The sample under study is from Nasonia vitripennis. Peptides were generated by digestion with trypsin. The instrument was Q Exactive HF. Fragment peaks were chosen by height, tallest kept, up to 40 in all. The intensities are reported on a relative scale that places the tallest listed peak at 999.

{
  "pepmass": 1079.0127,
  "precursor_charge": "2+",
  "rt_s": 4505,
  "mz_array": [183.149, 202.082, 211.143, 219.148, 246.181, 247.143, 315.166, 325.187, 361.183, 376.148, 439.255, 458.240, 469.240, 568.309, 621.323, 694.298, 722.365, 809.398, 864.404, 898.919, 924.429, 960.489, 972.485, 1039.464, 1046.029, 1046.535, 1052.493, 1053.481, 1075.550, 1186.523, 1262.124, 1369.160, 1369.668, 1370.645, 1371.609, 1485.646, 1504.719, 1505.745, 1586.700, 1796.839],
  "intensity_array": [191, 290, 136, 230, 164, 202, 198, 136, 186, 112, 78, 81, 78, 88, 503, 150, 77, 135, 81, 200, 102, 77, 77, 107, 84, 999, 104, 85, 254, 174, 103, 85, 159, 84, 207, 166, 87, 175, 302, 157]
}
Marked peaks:
246.181 y2
621.323 y5
722.365 y6
809.398 y7
924.429 y8
1039.464 y9
1186.523 y10
1371.609 y12
1485.646 y13
1586.700 y14
898.919 y16++
247.143 b2
361.183 b3
458.240 b4
219.148 a2
183.149 int. PI-CO
211.143 int. PI
325.187 int. NPI
376.148 int. PYD
Best candidate: FVNPITNGQFDDSTPYDVK, probability 99%
Modifications: none
Molecular formula: C97H141N23O33
Monoisotopic mass: 2156.0062 Da
Explained intensity: 49%
Cleavages seen: 13 of 18
Residues whose order the peaks leave open: F1-V2, G8-Q9, P15-D17, V18-K19